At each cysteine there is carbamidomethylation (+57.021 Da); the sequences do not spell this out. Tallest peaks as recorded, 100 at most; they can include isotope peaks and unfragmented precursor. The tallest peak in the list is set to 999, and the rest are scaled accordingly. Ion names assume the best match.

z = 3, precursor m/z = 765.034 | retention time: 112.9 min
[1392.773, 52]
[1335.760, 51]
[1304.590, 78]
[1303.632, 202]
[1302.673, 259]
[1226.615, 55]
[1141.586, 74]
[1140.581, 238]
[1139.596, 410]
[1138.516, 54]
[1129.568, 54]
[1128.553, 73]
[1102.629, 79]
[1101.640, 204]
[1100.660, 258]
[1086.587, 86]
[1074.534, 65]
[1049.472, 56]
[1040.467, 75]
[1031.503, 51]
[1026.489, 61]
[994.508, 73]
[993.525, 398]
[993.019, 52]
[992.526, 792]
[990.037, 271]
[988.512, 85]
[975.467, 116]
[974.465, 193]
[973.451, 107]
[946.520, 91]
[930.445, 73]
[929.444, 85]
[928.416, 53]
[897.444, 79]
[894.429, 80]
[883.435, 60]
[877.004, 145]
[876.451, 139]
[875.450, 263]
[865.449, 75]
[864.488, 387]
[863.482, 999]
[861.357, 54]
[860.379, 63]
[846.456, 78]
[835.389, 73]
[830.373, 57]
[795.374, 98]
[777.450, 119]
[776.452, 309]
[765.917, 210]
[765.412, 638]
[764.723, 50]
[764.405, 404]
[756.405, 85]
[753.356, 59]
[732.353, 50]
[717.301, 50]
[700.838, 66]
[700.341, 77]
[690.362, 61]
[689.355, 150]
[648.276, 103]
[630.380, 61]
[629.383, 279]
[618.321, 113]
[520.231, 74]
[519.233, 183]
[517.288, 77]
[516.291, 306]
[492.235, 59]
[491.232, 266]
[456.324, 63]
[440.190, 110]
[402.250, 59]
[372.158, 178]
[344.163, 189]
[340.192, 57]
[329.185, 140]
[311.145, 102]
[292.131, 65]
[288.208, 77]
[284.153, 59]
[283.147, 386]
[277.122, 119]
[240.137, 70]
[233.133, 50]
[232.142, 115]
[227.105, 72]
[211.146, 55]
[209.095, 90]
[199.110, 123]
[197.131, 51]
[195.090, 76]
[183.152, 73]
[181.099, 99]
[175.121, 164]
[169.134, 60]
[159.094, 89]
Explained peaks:
- 175.12: y1
- 232.14: y2
- 795.37: y7
- 894.43: y8
- 1031.50: y9
- 1128.55: y10
- 753.36: y13++
- 197.13: b2
- 1040.47: y17-NH3++
- 169.13: a2
- 159.09: immonium W
ID: VPLEWYDDFPHVGYDLDGR
Certainty: 90%
Molecular formula: C107H145N25O32
Calculated monoisotopic mass: 2292.0487 Da
Share of listed intensity explained: 6%
Measured neutral mass: 2292.080 Da
Cleavage: one end was not made by the enzyme
Residues the ladder does not order: V1-P2, L3-Y6, D7-F9, G13-D17

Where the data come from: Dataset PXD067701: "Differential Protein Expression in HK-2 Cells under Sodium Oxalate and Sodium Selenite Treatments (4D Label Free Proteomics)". organism=Homo sapiens. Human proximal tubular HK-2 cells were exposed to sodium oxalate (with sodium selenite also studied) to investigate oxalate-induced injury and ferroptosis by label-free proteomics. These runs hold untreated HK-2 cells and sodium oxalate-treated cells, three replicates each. Sample conditions: strain: HK-2; material: cells; treatment: sodium oxalate. The peptides result from digestion with trypsin. MS2 spectra: HCD, acquired on Q Exactive.